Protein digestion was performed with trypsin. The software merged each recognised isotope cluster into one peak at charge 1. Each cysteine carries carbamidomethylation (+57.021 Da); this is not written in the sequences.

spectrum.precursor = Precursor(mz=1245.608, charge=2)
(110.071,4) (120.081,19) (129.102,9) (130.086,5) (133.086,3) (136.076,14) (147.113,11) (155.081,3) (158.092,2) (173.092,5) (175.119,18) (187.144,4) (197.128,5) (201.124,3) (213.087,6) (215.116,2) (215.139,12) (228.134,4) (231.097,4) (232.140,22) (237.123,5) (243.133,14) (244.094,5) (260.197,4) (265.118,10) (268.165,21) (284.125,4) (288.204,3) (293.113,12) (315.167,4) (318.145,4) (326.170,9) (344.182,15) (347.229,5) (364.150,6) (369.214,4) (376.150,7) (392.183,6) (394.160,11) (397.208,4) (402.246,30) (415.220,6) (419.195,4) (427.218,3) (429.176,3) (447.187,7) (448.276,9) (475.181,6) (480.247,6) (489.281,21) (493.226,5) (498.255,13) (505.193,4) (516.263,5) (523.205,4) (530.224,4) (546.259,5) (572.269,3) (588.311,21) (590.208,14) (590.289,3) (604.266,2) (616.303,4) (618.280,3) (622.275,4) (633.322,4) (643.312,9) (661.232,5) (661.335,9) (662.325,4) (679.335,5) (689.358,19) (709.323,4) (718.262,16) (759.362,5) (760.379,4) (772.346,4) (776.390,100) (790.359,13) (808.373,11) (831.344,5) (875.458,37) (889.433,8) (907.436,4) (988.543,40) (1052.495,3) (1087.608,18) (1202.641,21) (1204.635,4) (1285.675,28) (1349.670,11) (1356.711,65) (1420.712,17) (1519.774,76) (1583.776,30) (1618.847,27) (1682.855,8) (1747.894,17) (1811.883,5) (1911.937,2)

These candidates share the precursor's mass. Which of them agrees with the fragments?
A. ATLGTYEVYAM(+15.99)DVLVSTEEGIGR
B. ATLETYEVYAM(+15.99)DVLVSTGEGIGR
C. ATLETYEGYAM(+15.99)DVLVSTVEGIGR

It's B: ATLETYEVYAM(+15.99)DVLVSTGEGIGR. Matched b and y ions stand at 4 for A, 21 for B and 10 for C.

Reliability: near certain, 99%
Fragment annotation: y8 = 776.390 | y15-64 = 1519.774 | y14-64 = 1356.711 | y10 = 988.543 | y9 = 875.458 | y15 = 1583.776 | y4 = 402.246 | y13-64 = 1285.675 | y16-64 = 1618.847 | y2 = 232.140 | b3-18 = 268.165 | y6 = 588.311 | y12 = 1202.641 | y7 = 689.358 | y11 = 1087.608 | y1 = 175.119 | y14 = 1420.712 | y17-64 = 1747.894 | int. TLE = 344.182 | int. LE = 243.133 | Imm-Y = 136.076 | b7-18 = 790.359 | b5-18 = 498.255 | int. YE = 293.113 | int. TL = 215.139 | y13 = 1349.670 | b7 = 808.373 | int. ETY = 394.160 | int. TY = 265.118 | int. TLE-18 = 326.170 | b8-18 = 889.433 | y16 = 1682.855 | int. ETY-18 = 376.150 | int. YEV = 392.183 | b4 = 415.220 | int. ET-18 = 213.087 | int. TL-18 = 197.128 | b6 = 679.335 | b5 = 516.263 | int. TY-28 = 237.123 | y17 = 1811.883 | int. GEG = 244.094 | y8-17 = 759.362 | b2 = 173.092 | int. TYEV = 493.226 | int. GIG = 228.134 | b4-18 = 397.208 | int. TL-28 = 187.144 | int. ETYE = 523.205 | int. ET = 231.097 | b8 = 907.436 | b2-18 = 155.081 | b9-18 = 1052.495 | y2-17 = 215.116 | y1-17 = 158.092